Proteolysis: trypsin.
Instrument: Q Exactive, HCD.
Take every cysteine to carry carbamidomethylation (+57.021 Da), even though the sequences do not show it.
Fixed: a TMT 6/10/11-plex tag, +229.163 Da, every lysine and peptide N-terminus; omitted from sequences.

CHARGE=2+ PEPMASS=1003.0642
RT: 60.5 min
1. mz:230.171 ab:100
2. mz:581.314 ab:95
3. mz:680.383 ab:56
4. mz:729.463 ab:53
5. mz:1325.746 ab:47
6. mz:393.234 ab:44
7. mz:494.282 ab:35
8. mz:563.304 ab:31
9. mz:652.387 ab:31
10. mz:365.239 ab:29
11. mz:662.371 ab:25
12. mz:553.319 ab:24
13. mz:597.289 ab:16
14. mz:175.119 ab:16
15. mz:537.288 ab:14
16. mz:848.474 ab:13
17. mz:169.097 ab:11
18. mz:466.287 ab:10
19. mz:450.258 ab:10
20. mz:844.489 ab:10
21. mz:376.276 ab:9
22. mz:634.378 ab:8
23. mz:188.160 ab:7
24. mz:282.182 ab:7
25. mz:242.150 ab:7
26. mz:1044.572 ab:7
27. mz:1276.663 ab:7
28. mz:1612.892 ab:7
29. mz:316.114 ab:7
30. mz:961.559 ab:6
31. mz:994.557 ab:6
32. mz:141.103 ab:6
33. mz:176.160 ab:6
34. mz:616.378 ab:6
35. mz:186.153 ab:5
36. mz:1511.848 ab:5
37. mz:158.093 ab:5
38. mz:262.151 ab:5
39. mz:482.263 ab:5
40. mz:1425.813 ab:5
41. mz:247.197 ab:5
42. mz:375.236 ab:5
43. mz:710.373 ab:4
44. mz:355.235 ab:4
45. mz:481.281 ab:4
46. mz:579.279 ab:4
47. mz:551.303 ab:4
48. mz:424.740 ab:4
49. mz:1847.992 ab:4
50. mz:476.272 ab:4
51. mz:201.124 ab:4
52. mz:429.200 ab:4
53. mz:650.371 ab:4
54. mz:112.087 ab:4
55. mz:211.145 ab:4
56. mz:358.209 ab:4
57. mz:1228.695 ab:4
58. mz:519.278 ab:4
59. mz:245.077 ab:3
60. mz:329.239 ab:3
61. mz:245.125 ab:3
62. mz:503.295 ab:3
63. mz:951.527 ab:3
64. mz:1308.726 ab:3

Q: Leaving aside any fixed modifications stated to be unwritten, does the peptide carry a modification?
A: No, nothing to report.

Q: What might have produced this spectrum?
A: YTSVPALAEDILQLSR, 0.99

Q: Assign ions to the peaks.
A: immonium R-NH3 (112.09), internal PA-CO (141.10), y1-NH3 (158.09), internal PA (169.10), y1 (175.12), internal LS (201.12), whole tag (230.17), internal LQ (242.15), internal ED (245.08), y2-NH3 (245.13), y2 (262.15), internal PAL (282.18), internal AED (316.11), internal ILQ (355.24), y3-NH3 (358.21), a1 (365.24), y3 (375.24), b1 (393.23), internal LAED (429.20), a2 (466.29), b2-H2O (476.27), internal PALAE (482.26), b2 (494.28), y4 (503.30), a3 (553.32), b3-H2O (563.30), b3 (581.31), internal PALAED (597.29), y5 (616.38), a4 (652.39), b4-H2O (662.37), b4 (680.38), y6 (729.46), y7 (844.49), b6 (848.47), b7 (961.56), p-NH3++ (994.56), y9 (1044.57), y11 (1228.70), b10 (1276.66), y12-NH3 (1308.73), y12 (1325.75), y14 (1511.85), y15 (1612.89)

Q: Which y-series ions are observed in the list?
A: y1, y2, y3, y4, y5, y6, y7, y9, y11, y12, y14 and y15.

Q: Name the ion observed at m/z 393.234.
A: At m/z 393.234: b1, corresponding to the first residue (Y), charge 1+.

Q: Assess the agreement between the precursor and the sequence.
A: A theoretical m/z of 1003.0620 puts the error at +2.2 ppm.